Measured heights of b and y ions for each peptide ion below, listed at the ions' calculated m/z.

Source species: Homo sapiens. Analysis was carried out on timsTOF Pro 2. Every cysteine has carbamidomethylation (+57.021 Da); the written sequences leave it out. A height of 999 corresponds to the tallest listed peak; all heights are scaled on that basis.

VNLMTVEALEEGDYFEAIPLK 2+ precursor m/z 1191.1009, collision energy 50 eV
214.119 = 427 b2
327.203 = 613 b3
357.250 = 551 y3
458.243 = 475 b4
470.334 = 579 y4
541.371 = 999 y5
559.291 = 517 b5
658.359 = 420 b6
670.413 = 482 y6
787.402 = 200 b7
817.482 = 351 y7
858.439 = 496 b8
971.523 = 200 b9
980.545 = 62 y8
1095.572 = 407 y9
1100.566 = 358 b10
1152.594 = 344 y10
1229.608 = 510 b11
1281.636 = 351 y11
1286.630 = 565 b12
1401.657 = 62 b13

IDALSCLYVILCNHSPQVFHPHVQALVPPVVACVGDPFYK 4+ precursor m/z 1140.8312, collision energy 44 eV
229.118 = 227 b2
413.239 = 209 b4
554.297 = 148 y4
578.279 = 254 y10++
660.302 = 168 b6
669.324 = 189 y5
724.866 = 999 y13++
726.346 = 295 y6
773.386 = 172 b7
774.400 = 419 y14++
825.414 = 192 y7
936.450 = 168 b8
985.445 = 175 y8
1035.518 = 172 b9
1056.482 = 161 y9
1097.080 = 295 y20++
1155.550 = 196 y10
1261.686 = 161 b11
1301.638 = 388 b22++
1448.724 = 62 y13
1450.720 = 189 b25++

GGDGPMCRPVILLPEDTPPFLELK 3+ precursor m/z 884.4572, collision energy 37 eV
260.197 = 236 y2
472.776 = 423 y8++
570.768 = 562 b11++
627.310 = 999 b12++
643.337 = 361 y11++
683.852 = 784 b13++
699.879 = 590 y12++
732.379 = 895 b14++
746.445 = 479 y6
756.421 = 451 y13++
812.963 = 659 y14++
843.497 = 486 y7
854.413 = 590 b16++
944.545 = 368 y8
1027.445 = 700 b10
1059.572 = 312 y9
1134.610 = 312 y19++
1140.529 = 250 b11
1188.615 = 437 y10
1253.613 = 62 b12
1285.667 = 381 y11
1366.697 = 389 b13
1398.751 = 631 y12